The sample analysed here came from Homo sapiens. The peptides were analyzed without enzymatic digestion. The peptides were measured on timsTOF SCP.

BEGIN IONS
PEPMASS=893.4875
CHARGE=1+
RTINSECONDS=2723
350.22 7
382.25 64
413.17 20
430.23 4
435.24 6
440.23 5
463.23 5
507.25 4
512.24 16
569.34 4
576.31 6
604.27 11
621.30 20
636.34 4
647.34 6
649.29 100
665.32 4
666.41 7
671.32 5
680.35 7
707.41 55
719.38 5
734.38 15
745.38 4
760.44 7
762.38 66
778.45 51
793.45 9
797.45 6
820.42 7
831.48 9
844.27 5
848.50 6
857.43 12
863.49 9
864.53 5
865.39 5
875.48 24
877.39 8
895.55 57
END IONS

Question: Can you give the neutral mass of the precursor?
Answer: 892.480 Da, which is the difference m/z − 1.00728 multiplied by 1.

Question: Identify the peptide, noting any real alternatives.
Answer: DAPEVHLL
ID confidence: almost certain

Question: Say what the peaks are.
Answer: internal VHL = 350.22; y3 = 382.25; b4 = 413.17; internal PEVH = 463.23; b5 = 512.24; internal PEVHL = 576.31; a6 = 621.30; b6 = 649.29; y6 = 707.41; a7 = 734.38; y7-H2O = 760.44; b7 = 762.38; y7 = 778.45; precursor-H2O = 875.48